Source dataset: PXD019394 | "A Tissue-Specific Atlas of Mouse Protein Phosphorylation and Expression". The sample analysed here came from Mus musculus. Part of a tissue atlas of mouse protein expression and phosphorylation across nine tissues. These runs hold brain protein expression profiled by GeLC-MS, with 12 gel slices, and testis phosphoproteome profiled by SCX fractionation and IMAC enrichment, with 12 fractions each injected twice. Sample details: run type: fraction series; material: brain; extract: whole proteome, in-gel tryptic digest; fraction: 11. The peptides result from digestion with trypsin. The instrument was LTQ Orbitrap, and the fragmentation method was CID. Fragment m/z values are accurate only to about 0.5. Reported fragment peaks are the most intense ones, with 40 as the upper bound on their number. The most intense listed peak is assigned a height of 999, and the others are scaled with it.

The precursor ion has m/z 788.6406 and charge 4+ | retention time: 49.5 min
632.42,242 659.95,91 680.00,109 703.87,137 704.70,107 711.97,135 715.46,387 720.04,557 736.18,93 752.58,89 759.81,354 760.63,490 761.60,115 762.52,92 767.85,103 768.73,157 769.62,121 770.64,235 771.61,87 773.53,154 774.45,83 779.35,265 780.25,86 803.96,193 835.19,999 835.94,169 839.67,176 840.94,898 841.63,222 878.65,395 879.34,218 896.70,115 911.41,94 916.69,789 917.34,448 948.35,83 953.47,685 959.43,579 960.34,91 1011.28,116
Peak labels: 768.73 y15(2+), 839.67 y17(2+) +AA, 896.70 y18(2+) +N, 953.47 y19(2+) +L, 840.94 y25(3+), 878.65 y26(3+) +I, 959.43 y28(3+) +QN, 632.42 b5, 760.63 b6 +Q, 917.34 b17(2+), 761.60 b6 iso1
Leading candidate: IYQNIQDGSLDLNAAESGVQ[Deamidated]HKPSAPQGGR
Probability correct: 0.50
Next best: IYQNIQDGSLDLNAAESGVQHKPSAPQ[Deamidated]GGR [0.40]
Taxon: Mus musculus